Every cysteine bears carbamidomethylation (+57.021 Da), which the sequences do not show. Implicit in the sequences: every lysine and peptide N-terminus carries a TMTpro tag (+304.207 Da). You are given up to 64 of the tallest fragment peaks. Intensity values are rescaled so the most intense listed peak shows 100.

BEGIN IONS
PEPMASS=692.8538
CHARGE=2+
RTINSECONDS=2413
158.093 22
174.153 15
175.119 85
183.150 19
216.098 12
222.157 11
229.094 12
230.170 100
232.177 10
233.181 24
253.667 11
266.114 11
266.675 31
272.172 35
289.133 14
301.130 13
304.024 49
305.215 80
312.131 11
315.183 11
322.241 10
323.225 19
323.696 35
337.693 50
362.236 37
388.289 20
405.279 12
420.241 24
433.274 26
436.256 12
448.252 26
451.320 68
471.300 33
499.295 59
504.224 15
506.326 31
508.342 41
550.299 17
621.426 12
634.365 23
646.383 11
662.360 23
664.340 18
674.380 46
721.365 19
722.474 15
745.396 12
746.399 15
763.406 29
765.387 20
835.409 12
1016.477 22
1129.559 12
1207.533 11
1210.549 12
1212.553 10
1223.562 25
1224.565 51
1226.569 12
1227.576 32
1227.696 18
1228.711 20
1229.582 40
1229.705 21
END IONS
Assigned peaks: 158.093 y1-NH3 | 175.119 y1 | 289.133 y2-NH3 | 305.215 whole tag | 436.256 b1 | 504.224 y4-NH3 | 550.299 b2 | 664.340 b3 | 721.365 y6 | 765.387 b4 | 835.409 y7
Peptide: MNNTVNTMR (70%)
Observed mass: 1383.693 Da

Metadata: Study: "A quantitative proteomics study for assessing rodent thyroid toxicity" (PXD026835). The sample material stems from Rattus norvegicus. Sample details: strain: Wistar (RjHan:WI), male; material: liver; fraction: 1. The protease here was trypsin. Instrument = Q Exactive HF; fragmentation = HCD.